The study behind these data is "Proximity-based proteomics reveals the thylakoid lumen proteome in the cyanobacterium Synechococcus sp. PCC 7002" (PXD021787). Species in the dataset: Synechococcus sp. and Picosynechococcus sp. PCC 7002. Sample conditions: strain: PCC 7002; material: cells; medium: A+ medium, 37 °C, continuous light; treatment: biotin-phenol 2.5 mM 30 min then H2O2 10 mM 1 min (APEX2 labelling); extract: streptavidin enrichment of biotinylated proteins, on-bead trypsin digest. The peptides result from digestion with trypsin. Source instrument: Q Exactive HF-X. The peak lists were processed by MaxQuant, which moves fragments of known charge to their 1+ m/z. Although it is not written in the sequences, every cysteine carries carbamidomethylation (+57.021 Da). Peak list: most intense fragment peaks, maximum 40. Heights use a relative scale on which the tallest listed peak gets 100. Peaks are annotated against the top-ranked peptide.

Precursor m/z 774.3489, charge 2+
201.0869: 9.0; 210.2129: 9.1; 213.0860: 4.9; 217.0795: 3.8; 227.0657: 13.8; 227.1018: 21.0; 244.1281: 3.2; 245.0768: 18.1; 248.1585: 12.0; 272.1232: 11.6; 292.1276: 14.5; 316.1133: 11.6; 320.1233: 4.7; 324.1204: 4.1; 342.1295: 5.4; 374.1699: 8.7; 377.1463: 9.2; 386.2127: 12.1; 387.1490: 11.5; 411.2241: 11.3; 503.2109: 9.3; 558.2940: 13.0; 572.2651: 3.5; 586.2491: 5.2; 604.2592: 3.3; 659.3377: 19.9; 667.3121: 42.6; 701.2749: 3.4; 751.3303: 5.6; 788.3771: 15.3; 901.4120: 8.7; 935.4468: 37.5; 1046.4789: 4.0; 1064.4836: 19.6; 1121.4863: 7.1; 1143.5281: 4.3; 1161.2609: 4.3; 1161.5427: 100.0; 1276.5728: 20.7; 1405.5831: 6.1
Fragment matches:
mz,ion
248.1585,y2
411.2241,y3
558.2940,y4
659.3377,y5
788.3771,y6
935.4468,y7
1064.4836,y8
1161.5427,y9
1276.5728,y10
272.1232,b3
387.1490,b4
1046.4789,y8-H2O
1143.5281,y9-H2O
572.2651,y9-H2O 2+
244.1281,a3
201.0869,int. AE
213.0860,int. DP
217.0795,int. ED-CO
227.0657,int. ED-H2O
227.1018,int. PE
245.0768,int. ED
316.1133,int. AED
324.1204,int. EDP-H2O
342.1295,int. EDP
374.1699,int. PEF
503.2109,int. PEFE
604.2592,int. PEFET
751.3303,int. PEFETF
Putative peptide: AAEDPEFETFYTK
Match probability: 99%
Modifications: none
Theoretical neutral mass: 1546.6828 Da
Cleavages seen: 9 of 12
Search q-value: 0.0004
Order not fixed by the main ion series: A1-E3, T12-K13